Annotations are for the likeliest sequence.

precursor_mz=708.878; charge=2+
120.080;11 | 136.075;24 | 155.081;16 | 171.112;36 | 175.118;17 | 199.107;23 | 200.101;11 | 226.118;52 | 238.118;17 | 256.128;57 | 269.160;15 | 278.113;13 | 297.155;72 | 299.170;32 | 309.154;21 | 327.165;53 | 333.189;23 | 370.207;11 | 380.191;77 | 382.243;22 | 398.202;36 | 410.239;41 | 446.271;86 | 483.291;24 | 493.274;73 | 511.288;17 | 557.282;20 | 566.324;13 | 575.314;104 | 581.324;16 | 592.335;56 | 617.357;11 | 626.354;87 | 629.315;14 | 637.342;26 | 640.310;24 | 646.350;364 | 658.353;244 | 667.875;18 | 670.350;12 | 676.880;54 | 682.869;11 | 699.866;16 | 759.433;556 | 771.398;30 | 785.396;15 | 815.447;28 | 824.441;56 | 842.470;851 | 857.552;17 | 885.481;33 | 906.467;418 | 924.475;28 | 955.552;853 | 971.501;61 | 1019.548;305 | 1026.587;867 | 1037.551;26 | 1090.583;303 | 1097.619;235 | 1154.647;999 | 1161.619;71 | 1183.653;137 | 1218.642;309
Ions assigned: y1 175.118; y3 333.189; y4 446.271; y5 575.314; y6 646.350; y7 759.433; y8 906.467; y9 1019.548; y10 1090.583; y11 1161.619; y11++ 581.324; y12 1218.642; y13++ 658.353; b2 199.107; b3 256.128; b4 327.165; b5 398.202; b6 511.288; b8 771.398; y6-NH3 629.315; y8-CH4SO 842.470; y9-CH4SO 955.552; y10-CH4SO 1026.587; y12-CH4SO 1154.647; y13-CH4SO++ 626.354; b3-H2O 238.118; b4-H2O 309.154; b5-H2O 380.191; b6-H2O 493.274; b7-H2O 640.310; b9-H2O 824.441; a2 171.112; a4 299.170; a5 370.207; a6 483.291; precursor-CH4SO++ 676.880; precursor-H2O++ 699.866; internal PG 155.081; internal GAA 200.101; internal PGA 226.118; internal PGAA 297.155; internal PGAAL 410.239
Peptide call: TPGAALM[+15.9949]LAELASR - 99%
Modified residues: oxidation on M7; Calculated monoisotopic mass: 1415.7443 Da; Explained intensity: 90%; Backbone bonds with an ion: 12 of 13; Source protein: methylmalonate-semialdehyde dehydrogenase (CoA acylating) (PPAR00522_LOCUS416, A0A7S0UIT6); Residues: 216-229

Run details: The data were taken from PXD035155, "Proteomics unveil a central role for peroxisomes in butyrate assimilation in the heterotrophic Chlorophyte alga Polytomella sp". The sample was obtained from Polytomella sp. SAG 198.80. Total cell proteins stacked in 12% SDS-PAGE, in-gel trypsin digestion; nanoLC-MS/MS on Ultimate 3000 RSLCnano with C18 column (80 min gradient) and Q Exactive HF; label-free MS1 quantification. Conditions of this sample: strain: SAG 198.80; material: cells; medium: HBP medium with butyrate (1 gC/L); time: exponential growth phase. Digestion enzyme: trypsin. Spectra from Q Exactive HF.